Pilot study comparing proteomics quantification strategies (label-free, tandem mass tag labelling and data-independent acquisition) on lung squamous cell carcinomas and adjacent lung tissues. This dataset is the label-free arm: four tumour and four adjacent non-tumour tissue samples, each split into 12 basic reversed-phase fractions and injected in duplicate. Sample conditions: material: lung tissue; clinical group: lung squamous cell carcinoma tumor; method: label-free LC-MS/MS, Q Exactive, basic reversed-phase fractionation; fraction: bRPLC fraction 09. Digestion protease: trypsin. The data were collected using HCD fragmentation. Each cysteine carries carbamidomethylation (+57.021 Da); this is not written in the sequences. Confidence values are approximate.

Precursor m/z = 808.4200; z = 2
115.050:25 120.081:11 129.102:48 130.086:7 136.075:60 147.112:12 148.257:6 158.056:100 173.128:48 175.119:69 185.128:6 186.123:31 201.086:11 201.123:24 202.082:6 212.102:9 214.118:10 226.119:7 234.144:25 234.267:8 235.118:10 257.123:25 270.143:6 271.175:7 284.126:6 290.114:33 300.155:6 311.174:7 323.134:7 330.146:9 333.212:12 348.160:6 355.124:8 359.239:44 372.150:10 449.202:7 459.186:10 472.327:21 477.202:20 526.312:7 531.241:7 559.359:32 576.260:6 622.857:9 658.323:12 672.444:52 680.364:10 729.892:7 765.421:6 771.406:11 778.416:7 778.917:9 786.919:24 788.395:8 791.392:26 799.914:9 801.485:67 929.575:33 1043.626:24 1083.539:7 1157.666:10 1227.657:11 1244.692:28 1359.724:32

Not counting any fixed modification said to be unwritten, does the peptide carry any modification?
Yes, modified as follows: carbamylation on the N-terminus.

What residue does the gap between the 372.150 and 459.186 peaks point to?
The spacing of 87.036 matches serine (S), whose residue mass is 87.032.

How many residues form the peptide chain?
The peptide has 14 residues.

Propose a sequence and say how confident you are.
[Carbamyl]-NVDSNNKELSIAIR
Est. probability: 0.99

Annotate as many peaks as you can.
158.06 [b1], 175.12 [y1], 801.49 [y7], 672.44 [y6], 173.13 [internal LS-CO], 359.24 [y3], 929.58 [y8], 559.36 [y5], 1359.72 [y12], 1244.69 [y11], 257.12 [b2], 1043.63 [y9], 201.12 [internal LS], 472.33 [y4], 1227.66 [y11-NH3], 680.36 [y12++], 1157.67 [y10], 459.19 [b4], 372.15 [b3], 799.91 [prec-NH3++], 622.86 [y11++], 355.12 [b3-NH3], 271.18 [y2-NH3], 729.89 [y13++], 202.08 [internal SN], 185.13 [internal IA]

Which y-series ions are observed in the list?
y1, y3, y4, y5, y6, y7, y8, y9, y10, y11, y12 and y13.

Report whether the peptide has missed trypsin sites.
Missed cleavages: 1; C-terminal to K7.

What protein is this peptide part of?
DNA-dependent protein kinase catalytic subunit (PRKDC, P78527), residues 351 to 364.

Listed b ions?
b1, b2, b3 and b4.